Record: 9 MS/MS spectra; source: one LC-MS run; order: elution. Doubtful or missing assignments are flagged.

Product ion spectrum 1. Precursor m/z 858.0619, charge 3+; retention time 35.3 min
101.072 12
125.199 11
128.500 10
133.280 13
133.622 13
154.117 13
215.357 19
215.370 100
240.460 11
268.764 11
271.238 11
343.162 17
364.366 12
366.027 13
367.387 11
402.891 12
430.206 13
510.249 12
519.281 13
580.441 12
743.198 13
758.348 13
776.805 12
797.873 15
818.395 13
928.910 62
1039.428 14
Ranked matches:
1. VDQATTVPEDESSEHKPSDKKED picked at isotope +1	low, 60%
Precursor neutral mass: 2571.164 Da (M+1 peak)
Matched peaks: 101.072 -> immonium Q, 343.162 -> b(3), 519.281 -> y(4), 758.348 -> y(13)(2+), 818.395 -> y(7), 928.910 -> y(16)(2+)

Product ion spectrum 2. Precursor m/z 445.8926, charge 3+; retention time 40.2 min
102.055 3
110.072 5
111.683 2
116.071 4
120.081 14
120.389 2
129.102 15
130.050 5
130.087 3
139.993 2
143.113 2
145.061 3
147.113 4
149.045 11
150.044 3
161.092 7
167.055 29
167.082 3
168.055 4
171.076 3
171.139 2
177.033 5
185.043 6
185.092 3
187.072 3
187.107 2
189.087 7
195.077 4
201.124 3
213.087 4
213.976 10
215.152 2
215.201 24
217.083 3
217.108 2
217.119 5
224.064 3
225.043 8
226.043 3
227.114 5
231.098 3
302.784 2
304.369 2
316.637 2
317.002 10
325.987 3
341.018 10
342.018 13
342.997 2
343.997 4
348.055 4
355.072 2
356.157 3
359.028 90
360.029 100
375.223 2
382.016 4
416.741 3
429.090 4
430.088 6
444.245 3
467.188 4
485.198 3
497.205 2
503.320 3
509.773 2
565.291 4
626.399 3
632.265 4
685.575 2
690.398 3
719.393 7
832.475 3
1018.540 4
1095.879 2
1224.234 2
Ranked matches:
1. TSEGEISEKVEK	high, 90%
Theoretical neutral mass: 1334.6565 Da
Precursor error: -0.4 ppm
Matched intensity: 13%
Precursor neutral mass: 1334.656 Da
Termini: one end was not made by the enzyme
Matched peaks: 102.055 -> immonium E, 129.102 -> y(1)-18, 130.087 -> y(1)-17, 147.113 -> y(1), 161.092 -> a(2), 171.076 -> b(2)-18, 189.087 -> b(2), 375.223 -> y(3), 416.741 -> y(7)(2+), 503.320 -> y(4), 509.773 -> y(9)(2+), 565.291 -> y(10)-18(2+), 719.393 -> y(6), 832.475 -> y(7), 1018.540 -> y(9)

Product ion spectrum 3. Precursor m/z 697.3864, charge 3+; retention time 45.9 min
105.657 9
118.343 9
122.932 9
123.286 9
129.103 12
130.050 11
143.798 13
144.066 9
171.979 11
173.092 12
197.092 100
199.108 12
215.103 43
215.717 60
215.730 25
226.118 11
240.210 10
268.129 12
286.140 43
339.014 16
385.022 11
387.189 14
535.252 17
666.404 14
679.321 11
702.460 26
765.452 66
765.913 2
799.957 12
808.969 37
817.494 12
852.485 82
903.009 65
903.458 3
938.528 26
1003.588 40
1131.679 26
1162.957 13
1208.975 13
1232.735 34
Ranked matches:
1. EISGTVN[+0.9840]GVKITFIDTPGLK	low, 55%
Precursor neutral mass: 2089.137 Da
Matched peaks: 129.103 -> y(1)-18, 387.189 -> b(4), 666.404 -> y(12)(2+), 852.485 -> y(16)(2+), 1232.735 -> y(11)

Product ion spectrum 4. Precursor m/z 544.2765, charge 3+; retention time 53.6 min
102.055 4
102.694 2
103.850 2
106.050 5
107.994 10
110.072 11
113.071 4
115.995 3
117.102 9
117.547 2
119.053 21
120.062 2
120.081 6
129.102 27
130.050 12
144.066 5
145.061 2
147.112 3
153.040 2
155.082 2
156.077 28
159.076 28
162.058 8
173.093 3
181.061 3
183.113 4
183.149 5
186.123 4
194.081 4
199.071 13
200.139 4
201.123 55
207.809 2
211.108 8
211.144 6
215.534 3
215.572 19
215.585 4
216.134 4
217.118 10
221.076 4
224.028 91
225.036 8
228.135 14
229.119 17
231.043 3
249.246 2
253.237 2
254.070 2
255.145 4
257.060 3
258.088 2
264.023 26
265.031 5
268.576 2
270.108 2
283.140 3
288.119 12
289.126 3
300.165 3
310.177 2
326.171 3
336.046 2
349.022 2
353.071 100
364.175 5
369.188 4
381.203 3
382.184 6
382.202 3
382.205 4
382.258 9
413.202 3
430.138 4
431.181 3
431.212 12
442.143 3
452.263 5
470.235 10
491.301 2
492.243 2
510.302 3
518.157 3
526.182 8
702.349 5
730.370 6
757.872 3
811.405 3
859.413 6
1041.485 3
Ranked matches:
1. VQFSKETNNLTNVH	high, 90%
Theoretical neutral mass: 1629.8111 Da
Precursor error: -2.1 ppm
Matched intensity: 13%
From protein: Large ribosomal subunit protein eL28z (RPL28A, O82204)
Precursor neutral mass: 1629.808 Da
Termini: one end was not made by the enzyme
Matched peaks: 102.055 -> immonium E, 110.072 -> immonium H, 120.081 -> immonium F, 156.077 -> y(1), 200.139 -> a(2), 211.108 -> b(2)-17, 228.135 -> b(2), 255.145 -> y(2), 369.188 -> y(3), 470.235 -> y(4), 702.349 -> y(12)(2+), 757.872 -> y(13)-17(2+), 811.405 -> y(7), 1041.485 -> y(9)

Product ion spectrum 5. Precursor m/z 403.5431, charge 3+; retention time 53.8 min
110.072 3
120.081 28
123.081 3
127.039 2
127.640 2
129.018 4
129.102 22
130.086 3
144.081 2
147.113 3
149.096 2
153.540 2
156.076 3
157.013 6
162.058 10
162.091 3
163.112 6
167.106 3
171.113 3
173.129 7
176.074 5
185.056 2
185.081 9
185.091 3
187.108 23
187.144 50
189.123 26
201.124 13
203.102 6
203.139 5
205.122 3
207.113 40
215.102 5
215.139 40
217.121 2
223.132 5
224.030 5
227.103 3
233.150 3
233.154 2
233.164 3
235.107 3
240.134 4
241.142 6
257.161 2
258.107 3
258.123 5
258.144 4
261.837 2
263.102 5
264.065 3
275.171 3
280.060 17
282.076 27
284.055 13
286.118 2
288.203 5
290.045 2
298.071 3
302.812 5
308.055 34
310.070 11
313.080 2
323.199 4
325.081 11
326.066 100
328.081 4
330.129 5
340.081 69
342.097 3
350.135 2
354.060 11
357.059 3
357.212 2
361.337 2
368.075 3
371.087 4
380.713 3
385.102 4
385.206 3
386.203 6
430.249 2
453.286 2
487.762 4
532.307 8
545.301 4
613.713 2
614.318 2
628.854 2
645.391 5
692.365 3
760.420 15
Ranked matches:
1. SFDVDIKEQK	high, 95%
Theoretical neutral mass: 1207.6085 Da
Precursor error: -0.8 ppm
Matched intensity: 19%
Precursor neutral mass: 1207.607 Da
Termini: one end was not made by the enzyme
Matched peaks: 120.081 -> immonium F, 129.102 -> y(1)-18, 130.086 -> y(1)-17, 147.113 -> y(1), 207.113 -> a(2), 235.107 -> b(2), 257.161 -> y(2)-18, 258.144 -> y(2)-17, 275.171 -> y(2), 323.199 -> y(5)(2+), 350.135 -> b(3), 380.713 -> y(6)(2+), 386.203 -> y(3)-18, 430.249 -> y(7)(2+), 487.762 -> y(8)(2+), 532.307 -> y(4), 645.391 -> y(5), 760.420 -> y(6)

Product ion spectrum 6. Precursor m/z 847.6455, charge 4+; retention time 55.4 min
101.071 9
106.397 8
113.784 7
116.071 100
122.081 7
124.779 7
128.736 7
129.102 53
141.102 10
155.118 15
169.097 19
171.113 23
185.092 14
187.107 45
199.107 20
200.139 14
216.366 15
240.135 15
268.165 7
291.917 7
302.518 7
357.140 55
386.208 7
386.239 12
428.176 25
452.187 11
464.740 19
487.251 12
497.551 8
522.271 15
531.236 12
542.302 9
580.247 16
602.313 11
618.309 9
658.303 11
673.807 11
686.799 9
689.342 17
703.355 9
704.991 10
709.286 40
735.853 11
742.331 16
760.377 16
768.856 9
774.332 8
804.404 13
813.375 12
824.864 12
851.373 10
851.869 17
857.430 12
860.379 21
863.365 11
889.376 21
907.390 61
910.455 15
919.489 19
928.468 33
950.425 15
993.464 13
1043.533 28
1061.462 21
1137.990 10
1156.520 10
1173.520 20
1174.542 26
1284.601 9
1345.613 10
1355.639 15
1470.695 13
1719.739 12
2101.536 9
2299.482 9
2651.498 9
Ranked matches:
1. GAEGHQEPTPGLGGGSTDAPTPSGDAPAATTTDAKAP	high, 90%
Theoretical neutral mass: 3386.5498 Da
Precursor error: +0.9 ppm
Matched intensity: 67%
Precursor neutral mass: 3386.553 Da
Termini: one end was not made by the enzyme
Matched peaks: 101.071 -> a(2), 116.071 -> y(1), 169.097 -> y(2)-18, 171.113 -> int. GL, 185.092 -> int. PS, 187.107 -> y(2), 199.107 -> int. PT, 200.139 -> int. AK, 240.135 -> int. APA, 268.165 -> int. PGL, 357.140 -> int. PSGD, 386.239 -> y(4), 428.176 -> int. PSGDA, 452.187 -> b(5), 464.740 -> y(10)-18(2+), 522.271 -> y(11)(2+), 531.236 -> b(11)(2+), 580.247 -> b(6), 602.313 -> y(6), 703.355 -> y(7), 709.286 -> b(7), 735.853 -> y(16)(2+), 804.404 -> y(8), 824.864 -> b(18)(2+), 851.373 -> b(19)-18(2+), 851.869 -> b(19)-17(2+), 857.430 -> y(9)-18, 860.379 -> b(19)(2+), 889.376 -> b(9)-18, 907.390 -> b(9), 928.468 -> y(10)-18, 950.425 -> b(21)-18(2+), 1043.533 -> y(11), 1061.462 -> b(11), 1156.520 -> b(12)-18, 1174.542 -> b(12), 1345.613 -> b(15), 1355.639 -> y(15)-18, 1470.695 -> y(16), 1719.739 -> b(19)

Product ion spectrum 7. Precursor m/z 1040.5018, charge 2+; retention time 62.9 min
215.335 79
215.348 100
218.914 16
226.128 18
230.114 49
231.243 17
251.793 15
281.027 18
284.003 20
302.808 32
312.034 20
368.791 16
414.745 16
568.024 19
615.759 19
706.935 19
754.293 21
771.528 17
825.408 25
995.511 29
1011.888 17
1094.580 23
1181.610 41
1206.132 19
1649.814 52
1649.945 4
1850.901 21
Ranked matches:
1. TQSNPNEQSVELNRTSLY	high, 90%
Theoretical neutral mass: 2078.9869 Da
Precursor error: +1.0 ppm
Matched intensity: 35%
From protein: Photosystem II reaction center protein L (psbL, P60129)
Precursor neutral mass: 2078.989 Da
Termini: one end was not made by the enzyme
Matched peaks: 230.114 -> b(2), 754.293 -> b(7)-17, 825.408 -> y(14)(2+), 995.511 -> y(8), 1094.580 -> y(9), 1181.610 -> y(10), 1649.814 -> y(14), 1850.901 -> y(16)

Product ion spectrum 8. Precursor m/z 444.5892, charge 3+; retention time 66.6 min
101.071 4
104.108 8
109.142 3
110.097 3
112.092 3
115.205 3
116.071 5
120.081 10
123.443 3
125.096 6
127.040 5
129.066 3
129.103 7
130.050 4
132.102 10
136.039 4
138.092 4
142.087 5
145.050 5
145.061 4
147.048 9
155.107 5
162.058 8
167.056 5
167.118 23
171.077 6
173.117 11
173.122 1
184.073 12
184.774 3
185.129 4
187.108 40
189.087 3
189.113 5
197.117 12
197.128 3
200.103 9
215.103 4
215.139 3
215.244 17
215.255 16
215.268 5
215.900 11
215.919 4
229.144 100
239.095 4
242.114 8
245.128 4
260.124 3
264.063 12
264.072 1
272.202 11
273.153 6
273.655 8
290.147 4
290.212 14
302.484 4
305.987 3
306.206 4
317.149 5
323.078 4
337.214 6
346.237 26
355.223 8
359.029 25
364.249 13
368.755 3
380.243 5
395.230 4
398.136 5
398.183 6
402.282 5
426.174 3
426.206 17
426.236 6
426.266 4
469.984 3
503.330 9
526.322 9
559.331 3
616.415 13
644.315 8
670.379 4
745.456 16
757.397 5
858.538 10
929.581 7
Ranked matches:
1. DVSTALELTVRK	high, 90%
Theoretical neutral mass: 1330.7456 Da
Precursor error: +0.1 ppm
Matched intensity: 16%
From protein: Small ribosomal subunit protein eS12y (RPS12C, Q9SKZ3)
Precursor neutral mass: 1330.746 Da
Termini: one end was not made by the enzyme
Matched peaks: 129.103 -> y(1)-18, 187.108 -> a(2), 215.103 -> b(2), 402.282 -> y(3), 503.330 -> y(4), 559.331 -> y(10)(2+), 616.415 -> y(5), 745.456 -> y(6), 858.538 -> y(7), 929.581 -> y(8)

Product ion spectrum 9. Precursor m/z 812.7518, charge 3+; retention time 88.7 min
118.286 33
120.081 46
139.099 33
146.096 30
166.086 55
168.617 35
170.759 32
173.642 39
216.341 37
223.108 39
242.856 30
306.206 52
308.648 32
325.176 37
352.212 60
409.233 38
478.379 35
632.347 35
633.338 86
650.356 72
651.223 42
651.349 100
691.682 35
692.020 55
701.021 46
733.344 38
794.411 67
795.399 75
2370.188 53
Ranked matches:
1. TASASAYPLFRSQHTKDSSRPK picked at isotope +1	low, 45%
Precursor neutral mass: 2435.234 Da (M+1 peak)
Matched peaks: 120.081 -> immonium F, 409.233 -> y(7)(2+)

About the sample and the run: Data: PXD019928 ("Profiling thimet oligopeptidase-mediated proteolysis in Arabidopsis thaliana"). Sample from Arabidopsis thaliana. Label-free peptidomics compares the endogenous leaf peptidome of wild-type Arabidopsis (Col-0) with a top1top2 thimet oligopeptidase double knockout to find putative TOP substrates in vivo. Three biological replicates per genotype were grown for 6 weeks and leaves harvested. The protein sample was treated with trypsin for digestion. Analysis was carried out on Q Exactive HF-X.